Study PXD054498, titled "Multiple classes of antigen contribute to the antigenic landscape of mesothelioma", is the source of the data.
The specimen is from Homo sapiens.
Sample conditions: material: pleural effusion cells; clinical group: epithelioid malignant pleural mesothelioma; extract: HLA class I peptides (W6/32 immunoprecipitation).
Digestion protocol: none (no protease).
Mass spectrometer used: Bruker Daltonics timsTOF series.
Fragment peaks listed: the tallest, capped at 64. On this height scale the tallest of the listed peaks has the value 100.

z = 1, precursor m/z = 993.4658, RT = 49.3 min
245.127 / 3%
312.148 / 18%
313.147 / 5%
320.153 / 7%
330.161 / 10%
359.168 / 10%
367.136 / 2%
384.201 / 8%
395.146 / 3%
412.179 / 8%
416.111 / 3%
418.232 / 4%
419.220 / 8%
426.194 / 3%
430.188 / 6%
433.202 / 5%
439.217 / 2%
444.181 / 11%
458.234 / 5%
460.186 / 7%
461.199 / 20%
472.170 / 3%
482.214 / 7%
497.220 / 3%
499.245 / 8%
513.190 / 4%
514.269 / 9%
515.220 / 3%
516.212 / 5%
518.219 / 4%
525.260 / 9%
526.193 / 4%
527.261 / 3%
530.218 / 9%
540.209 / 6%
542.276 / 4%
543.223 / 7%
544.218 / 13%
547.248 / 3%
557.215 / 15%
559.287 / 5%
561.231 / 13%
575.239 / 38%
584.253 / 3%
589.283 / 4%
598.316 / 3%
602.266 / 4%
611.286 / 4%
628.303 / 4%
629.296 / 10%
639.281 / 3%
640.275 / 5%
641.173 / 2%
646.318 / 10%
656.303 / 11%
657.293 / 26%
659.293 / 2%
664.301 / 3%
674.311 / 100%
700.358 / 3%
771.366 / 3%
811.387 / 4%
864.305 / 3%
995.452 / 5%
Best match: DTIMNVPGF
Probability correct: 99%
Modifications: none | Precursor mass error: -5.2 ppm | Share of listed intensity explained: 49% | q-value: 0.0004 | Protein match: Mitochondrial dynamics protein MIEF1 (MIEF1, Q9NQG6)
Labelled peaks:
245.127: internal-IM
320.153: y3
330.161: b3
359.168: internal-IMN
419.220: y4
433.202: a4
458.234: internal-IMNV
461.199: b4
547.248: a5
575.239: b5
646.318: a6
656.303: b6-H2O
657.293: b6-NH3
664.301: y6
674.311: b6
771.366: b7